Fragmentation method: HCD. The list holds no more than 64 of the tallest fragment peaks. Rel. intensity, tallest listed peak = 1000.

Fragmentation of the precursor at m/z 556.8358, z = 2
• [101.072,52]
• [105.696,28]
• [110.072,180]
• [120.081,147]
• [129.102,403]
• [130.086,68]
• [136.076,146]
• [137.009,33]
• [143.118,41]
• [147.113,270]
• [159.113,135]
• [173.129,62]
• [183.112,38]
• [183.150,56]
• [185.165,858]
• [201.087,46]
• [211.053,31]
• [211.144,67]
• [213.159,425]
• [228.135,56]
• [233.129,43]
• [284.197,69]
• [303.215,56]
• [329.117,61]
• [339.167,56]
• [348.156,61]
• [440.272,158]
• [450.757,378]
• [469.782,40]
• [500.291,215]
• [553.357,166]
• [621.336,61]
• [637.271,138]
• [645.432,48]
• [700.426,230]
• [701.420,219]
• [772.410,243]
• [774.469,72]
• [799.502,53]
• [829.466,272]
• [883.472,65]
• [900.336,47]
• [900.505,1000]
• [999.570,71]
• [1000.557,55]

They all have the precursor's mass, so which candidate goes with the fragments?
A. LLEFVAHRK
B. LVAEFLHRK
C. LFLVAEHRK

The answer is B, LVAEFLHRK. Series b and y, matched ions: 5 for A, 12 for B and 5 for C.

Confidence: 99%
Labelled peaks: immonium H (110.072); immonium F (120.081); y_1-H2O (129.102); y_1-NH3 (130.086); y_1 (147.113); a_2 (185.165); internal-AE (201.087); b_2 (213.159); b_3 (284.197); y_2 (303.215); internal-AEF (348.156); y_3 (440.272); y_7++ (450.757); y_8++ (500.291); y_4 (553.357); y_5 (700.426); y_6 (829.466); y_7-NH3 (883.472); y_7 (900.505); y_8 (999.570)